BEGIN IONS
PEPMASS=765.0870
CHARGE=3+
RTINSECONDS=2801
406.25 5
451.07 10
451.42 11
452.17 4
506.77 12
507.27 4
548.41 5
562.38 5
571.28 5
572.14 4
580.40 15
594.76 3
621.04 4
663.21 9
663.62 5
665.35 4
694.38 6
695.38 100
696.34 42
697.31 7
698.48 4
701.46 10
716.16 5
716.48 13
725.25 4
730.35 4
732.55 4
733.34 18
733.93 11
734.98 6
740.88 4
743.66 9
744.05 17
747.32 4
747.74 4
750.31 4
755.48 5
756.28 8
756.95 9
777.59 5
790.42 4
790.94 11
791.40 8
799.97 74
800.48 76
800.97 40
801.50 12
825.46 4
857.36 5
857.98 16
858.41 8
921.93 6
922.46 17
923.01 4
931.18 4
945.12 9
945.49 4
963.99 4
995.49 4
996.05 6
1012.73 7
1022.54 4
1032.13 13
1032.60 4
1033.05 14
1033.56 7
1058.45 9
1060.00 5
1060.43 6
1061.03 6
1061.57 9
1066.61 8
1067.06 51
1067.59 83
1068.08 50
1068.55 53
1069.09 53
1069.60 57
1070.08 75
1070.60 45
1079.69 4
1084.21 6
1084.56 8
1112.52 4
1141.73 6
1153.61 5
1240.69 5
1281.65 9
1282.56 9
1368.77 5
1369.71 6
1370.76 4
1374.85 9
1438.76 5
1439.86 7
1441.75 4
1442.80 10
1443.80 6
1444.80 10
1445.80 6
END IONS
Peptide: [TMTpro]-TSSDPTC[Carbamidomethyl]VEK[TMTpro]EK[TMTpro]
Conf.: 99%
Close rivals: nothing close
Modified residues: a TMTpro tag on the N-terminus, carbamidomethylation on C7, a TMTpro tag on K10 and a TMTpro tag on K12 | Calculated monoisotopic mass: 2292.2453 Da | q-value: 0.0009 | Protein: Exportin-1 (XPO1, O14980) | Residues: 113-124 | Observed mass: 2292.239 Da | Residues whose order the peaks leave open: S2-D4, P5-C7, K10-E11
Fragment ions: 406.25 b1+ | 451.42 y1+ | 580.40 y2+ or b3+ | 695.38 b4+ | 696.34 b4+ M+1 | 799.97 y8++ | 922.46 b11++ | 1012.73 y3+ | 1141.73 y4+ | 1240.69 y5+ | 1281.65 b9+

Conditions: Sample source (organism): Homo sapiens. Protease used: trypsin. Instrument and fragmentation method: Orbitrap Fusion Lumos, CID. MS2 resolution: low (0.5 m/z tolerance).